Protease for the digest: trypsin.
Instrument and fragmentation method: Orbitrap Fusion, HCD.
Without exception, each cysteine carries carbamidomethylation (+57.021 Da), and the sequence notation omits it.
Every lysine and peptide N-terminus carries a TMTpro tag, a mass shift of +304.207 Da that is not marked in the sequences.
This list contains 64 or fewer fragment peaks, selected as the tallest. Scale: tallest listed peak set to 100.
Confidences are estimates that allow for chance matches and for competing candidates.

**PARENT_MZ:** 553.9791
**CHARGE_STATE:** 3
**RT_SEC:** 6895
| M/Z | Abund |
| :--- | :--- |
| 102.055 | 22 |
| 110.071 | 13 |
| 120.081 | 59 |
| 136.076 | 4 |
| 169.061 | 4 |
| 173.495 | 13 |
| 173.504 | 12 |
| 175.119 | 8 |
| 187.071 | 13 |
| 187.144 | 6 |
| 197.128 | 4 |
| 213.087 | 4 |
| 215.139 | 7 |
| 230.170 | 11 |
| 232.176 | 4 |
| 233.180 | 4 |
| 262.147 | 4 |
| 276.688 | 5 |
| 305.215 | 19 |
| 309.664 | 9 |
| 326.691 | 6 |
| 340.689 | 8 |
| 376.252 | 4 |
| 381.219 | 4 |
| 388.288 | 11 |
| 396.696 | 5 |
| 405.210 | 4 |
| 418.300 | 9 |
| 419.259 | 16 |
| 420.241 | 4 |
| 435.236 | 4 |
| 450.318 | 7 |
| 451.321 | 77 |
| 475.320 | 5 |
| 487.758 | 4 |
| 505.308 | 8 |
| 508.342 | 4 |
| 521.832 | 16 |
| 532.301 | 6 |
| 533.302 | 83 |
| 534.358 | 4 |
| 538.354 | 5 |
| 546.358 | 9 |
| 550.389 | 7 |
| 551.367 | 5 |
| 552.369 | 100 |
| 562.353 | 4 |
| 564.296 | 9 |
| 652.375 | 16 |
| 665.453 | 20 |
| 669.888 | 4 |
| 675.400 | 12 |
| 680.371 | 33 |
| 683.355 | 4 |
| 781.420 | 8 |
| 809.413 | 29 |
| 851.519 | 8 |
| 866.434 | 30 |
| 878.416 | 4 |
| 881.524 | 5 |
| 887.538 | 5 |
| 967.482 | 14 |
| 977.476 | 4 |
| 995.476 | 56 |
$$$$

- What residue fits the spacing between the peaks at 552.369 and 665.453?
  A gap of 113.084 fits leucine or isoleucine (L/I), residue mass 113.084.

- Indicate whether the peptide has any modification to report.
  No, none to report.

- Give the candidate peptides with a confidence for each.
  NNFEGEITK 0.99

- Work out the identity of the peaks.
  102.055 imm(E), 120.081 imm(F), 169.061 int EG-H2O, 187.071 int EG, 187.144 int IT-CO, 197.128 int IT-H2O, 215.139 int IT, 276.688 y2++, 305.215 whole tag, 419.259 b1, 451.321 y1, 505.308 a2, 533.302 b2, 534.358 y2-H2O, 552.369 y2, 652.375 a3, 665.453 y3, 680.371 b3, 781.420 a4, 809.413 b4, 851.519 y5, 866.434 b5, 967.482 a6, 977.476 b6-H2O, 995.476 b6

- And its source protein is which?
  Protein disulfide-isomerase (P4hb, P09103), residues 216 to 224.

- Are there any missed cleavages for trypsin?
  It has none.

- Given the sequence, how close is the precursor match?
  Computed m/z 553.9781, giving +1.8 ppm error.